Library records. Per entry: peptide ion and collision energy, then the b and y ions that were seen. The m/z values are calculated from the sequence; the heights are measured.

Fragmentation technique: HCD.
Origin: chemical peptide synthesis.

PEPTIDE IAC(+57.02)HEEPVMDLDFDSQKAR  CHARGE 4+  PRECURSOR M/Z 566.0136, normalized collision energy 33
175.119:23.60 y1 / 185.128:18.04 b2 / 246.156:20.43 y2 / 295.174:10.41 y5++ / 306.134:1.35 b5++ / 345.159:5.83 b3 / 352.688:9.98 y6++ / 370.655:12.01 b6++ /
374.251:18.20 y3 / 419.182:79.44 b7++ / 426.222:58.01 y7++ / 468.716:1.39 b8++ / 482.218:9.06 b4 / 483.736:58.79 y8++ / 502.310:11.84 y4 / 507.917:8.53 y13+++ /
540.278:64.31 y9++ / 589.342:66.85 y5 / 597.791:84.62 y10++ / 611.261:25.05 b5 / 639.632:7.99 y16+++ / 663.311:96.92 y11++ / 692.975:4.35 y17+++ / 704.369:70.90 y6 /
712.846:12.43 y12++ / 716.654:9.67 y18+++ / 740.303:100.00 b6 / 761.372:17.97 y13++ / 825.893:1.81 y14++ / 837.356:16.48 b7 / 851.437:67.72 y7 / 890.415:4.99 y15++ /
936.424:30.91 b8 / 958.944:3.44 y16++ / 966.464:78.17 y8 / 1079.548:21.61 y9 / 1182.492:4.75 b10 / 1194.575:21.17 y10 / 1325.615:8.26 y11 / 1424.684:1.15 y12

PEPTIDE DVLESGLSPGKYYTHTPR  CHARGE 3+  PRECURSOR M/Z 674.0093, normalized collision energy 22
215.103:67.97 b2 / 255.643:3.81 y4++ / 272.172:2.50 y2 / 306.167:2.49 y5++ / 328.187:32.62 b3 / 373.219:4.17 y3 / 387.698:2.53 y6++ / 457.229:20.30 b4 /
469.230:1.52 y7++ / 510.278:5.28 y4 / 533.277:0.73 y8++ / 542.288:0.99 b11++ / 544.261:7.00 b5 / 561.788:0.72 y9++ / 601.283:5.66 b6 / 610.315:26.76 y10++ /
611.326:12.30 y5 / 623.819:1.46 b12++ / 653.831:31.20 y11++ / 705.351:1.02 b13++ / 710.373:12.95 y12++ / 714.367:5.04 b7 / 738.883:44.04 y13++ / 755.875:2.09 b14++ /
774.389:3.82 y6 / 782.399:100.00 y14++ / 801.399:3.73 b8 / 824.404:1.71 b15++ / 846.921:86.47 y15++ / 874.928:1.90 b16++ / 903.463:71.88 y16++ / 937.453:2.55 y7 /
1083.568:0.85 b11 / 1219.622:1.17 y10 / 1246.631:1.19 b12 / 1409.695:0.59 b13

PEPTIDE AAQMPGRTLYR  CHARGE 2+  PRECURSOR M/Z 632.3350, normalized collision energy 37
136.074:17.88 imm(Y) / 143.081:32.13 b2 / 175.119:81.98 y1 / 271.140:100.00 b3 / 338.182:7.19 y2 / 431.748:23.75 y7++ / 451.266:6.11 y3 / 497.269:10.81 y8++ /
552.314:16.74 y4 / 561.298:16.30 y9++ / 596.816:8.22 y10++ / 712.356:6.29 b7 / 862.489:14.40 y7 / 926.488:5.43 b9 / 1089.551:14.07 b10

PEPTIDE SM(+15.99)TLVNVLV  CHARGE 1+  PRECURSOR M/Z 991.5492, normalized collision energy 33
235.075:62.84 b2 / 336.122:100.00 b3 / 449.206:65.87 b4 / 548.275:31.42 b5 / 662.318:20.35 b6 / 761.386:32.52 b7